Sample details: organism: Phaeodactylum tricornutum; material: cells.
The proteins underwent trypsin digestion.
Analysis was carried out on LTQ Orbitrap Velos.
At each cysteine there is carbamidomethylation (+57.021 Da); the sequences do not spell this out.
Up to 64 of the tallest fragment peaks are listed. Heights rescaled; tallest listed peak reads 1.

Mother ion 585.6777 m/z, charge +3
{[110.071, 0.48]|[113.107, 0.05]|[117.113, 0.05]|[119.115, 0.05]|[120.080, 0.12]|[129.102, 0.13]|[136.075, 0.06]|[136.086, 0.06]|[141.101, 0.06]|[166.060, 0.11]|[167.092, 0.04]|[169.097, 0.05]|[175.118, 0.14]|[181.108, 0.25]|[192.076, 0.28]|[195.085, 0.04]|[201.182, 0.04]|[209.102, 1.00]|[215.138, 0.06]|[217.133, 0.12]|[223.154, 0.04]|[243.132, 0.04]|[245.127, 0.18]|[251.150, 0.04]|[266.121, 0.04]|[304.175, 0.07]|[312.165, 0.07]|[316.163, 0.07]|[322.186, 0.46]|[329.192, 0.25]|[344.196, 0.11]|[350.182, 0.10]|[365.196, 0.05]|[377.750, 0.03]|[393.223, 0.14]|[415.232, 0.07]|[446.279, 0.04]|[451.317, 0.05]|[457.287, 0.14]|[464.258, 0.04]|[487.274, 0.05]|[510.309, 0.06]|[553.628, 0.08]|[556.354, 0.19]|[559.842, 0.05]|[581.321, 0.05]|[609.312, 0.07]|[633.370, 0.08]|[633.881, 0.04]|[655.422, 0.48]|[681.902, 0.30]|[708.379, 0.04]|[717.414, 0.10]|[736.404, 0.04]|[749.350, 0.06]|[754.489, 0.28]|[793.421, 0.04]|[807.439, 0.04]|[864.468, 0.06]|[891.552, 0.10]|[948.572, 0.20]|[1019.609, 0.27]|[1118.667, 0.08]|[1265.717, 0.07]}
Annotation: y1 +R = 175.118 | y3 +PG = 329.192 | y4 +K = 457.287 | y5 +V = 556.354 | y6 +V = 655.422 | y7 +V = 754.489 | y7^2 = 377.750 | y8 +H = 891.552 | y8^2 = 446.279 | y9 +G = 948.572 | y10 +A = 1019.609 | y10^2 = 510.309 | y11 +V = 1118.667 | y11^2 = 559.842 | y12^2 +F = 633.370 | y13^2 +P = 681.902 | y14^2 +A = 717.414 | b2 +AH = 209.102 | b3 +L = 322.186 | b4 +A = 393.223 | b7 +PFV = 736.404 | b8 +A = 807.439 | b9 +G = 864.468 | y3-NH3 = 312.165 | b3-H2O = 304.175 | a2 = 181.108 | AP-CO internal = 141.101 | GH-CO internal = 167.092 | AP internal = 169.097 | GH internal = 195.085 | PF-CO internal = 217.133 | HL-CO internal = 223.154 | PF internal = 245.127 | HL internal = 251.150 | APF internal = 316.163 | PFV internal = 344.196 | APFV internal = 415.232 | PFVAGH internal = 609.312 | imm H = 110.071 | imm F = 120.080
Sequence: AHLAPFVAGHVVVKPGR (confident)
Modified residues: none | Calculated mass: 1754.0104 Da | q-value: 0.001 | Order not fixed by the main ion series: A1-H2, P15-G16